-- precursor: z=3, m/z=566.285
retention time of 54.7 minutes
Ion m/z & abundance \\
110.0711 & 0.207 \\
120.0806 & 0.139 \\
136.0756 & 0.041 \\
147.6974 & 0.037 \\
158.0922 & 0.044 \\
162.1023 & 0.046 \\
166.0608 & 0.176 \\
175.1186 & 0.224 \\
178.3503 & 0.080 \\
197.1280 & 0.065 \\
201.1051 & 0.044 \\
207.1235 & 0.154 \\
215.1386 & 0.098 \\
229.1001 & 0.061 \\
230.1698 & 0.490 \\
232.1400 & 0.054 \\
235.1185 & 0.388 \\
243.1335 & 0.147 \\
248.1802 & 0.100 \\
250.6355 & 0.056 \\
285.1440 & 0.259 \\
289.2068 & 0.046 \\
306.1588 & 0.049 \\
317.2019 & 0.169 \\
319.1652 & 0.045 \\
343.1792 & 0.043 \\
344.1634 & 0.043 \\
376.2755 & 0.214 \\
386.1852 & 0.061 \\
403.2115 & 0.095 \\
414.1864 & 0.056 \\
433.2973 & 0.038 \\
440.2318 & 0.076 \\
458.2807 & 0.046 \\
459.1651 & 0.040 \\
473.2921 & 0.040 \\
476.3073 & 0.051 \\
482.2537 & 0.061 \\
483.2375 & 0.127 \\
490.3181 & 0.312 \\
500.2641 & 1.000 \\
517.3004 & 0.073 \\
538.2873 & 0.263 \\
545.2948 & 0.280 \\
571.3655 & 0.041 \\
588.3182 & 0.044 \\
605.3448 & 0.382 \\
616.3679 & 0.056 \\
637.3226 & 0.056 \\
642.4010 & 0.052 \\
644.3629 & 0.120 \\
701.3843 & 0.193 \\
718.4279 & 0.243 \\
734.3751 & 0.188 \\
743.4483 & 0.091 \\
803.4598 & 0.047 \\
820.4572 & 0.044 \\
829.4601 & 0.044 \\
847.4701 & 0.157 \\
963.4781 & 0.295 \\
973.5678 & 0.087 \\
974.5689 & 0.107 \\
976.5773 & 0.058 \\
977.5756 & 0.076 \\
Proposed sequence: [+229.1629]-SPMVGFDPHPPMR
Probability: 0.99
Mods: a TMT 6/10/11-plex tag on the N-terminus
Theoretical neutral mass: 1695.8428 Da
Share of listed intensity explained: 55%
Cleavages seen: 10 of 12
Precursor neutral mass: 1695.833 Da
Peak labels:
H immonium: 110.0711
F immonium: 120.0806
y1-NH3+: 158.0922
y1+: 175.1186
int(PM-CO): 201.1051
int(PH-CO): 207.1235
int(PM): 229.1001
cleaved tag: 230.1698
int(PH): 235.1185
y4++: 250.6355
a1+: 289.2068
y2+: 306.1588
b1+: 317.2019
y5++: 319.1652
y3-NH3+: 386.1852
y3+: 403.2115
y4-H2O+: 482.2537
y4-NH3+: 483.2375
y4+: 500.2641
a3+: 517.3004
b3+: 545.2948
a4+: 616.3679
y5+: 637.3226
b4+: 644.3629
b5+: 701.3843
y6+: 734.3751
b7+: 963.4781

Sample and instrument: Species in the dataset: Homo sapiens and Mus musculus. Experimental condition: material: patient-derived xenograft tumor; clinical group: ER-positive breast cancer; fraction: 04. The sample was digested using trypsin. Fragmentation by HCD; spectra measured on LTQ Orbitrap.